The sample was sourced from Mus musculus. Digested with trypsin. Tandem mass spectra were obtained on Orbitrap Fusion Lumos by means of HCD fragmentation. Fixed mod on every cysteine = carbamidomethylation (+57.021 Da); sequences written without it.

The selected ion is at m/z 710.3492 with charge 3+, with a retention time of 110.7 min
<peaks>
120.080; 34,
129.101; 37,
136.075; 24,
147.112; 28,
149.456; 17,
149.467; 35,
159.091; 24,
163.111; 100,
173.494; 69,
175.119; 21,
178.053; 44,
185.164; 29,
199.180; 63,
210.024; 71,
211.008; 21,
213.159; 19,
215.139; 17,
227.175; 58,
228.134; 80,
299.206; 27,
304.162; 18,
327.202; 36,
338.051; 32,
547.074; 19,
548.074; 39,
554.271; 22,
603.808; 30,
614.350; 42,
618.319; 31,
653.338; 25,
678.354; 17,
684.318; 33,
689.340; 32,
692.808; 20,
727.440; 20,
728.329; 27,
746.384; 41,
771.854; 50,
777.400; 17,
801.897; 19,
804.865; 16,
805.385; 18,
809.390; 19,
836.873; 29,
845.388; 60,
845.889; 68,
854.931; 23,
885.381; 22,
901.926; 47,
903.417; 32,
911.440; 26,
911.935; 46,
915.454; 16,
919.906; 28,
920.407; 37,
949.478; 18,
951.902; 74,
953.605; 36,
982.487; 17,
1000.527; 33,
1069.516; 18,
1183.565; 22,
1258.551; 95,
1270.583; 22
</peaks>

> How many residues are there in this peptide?
20 residues in total.

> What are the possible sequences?
GGLVLFSANSNSSCMELSKK
Assignment confidence: firm, 99%

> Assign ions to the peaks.
120.080	imm F
129.101	y1-H2O
147.112	y1
228.134	b3
327.202	b4
692.808	y12 2+
728.329	y13 2+
771.854	y14 2+
836.873	y15-NH3 2+
845.388	y15 2+
845.889	y15 2+ isotope
901.926	y16 2+
982.487	y8
1069.516	y9
1183.565	y10
1270.583	y11

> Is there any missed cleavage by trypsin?
The peptide has 1, after K19.

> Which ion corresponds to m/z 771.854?
The m/z 771.854 peak is y14 2+, meaning the last 14 residues (SANSNSSCMELSKK), charge 2+.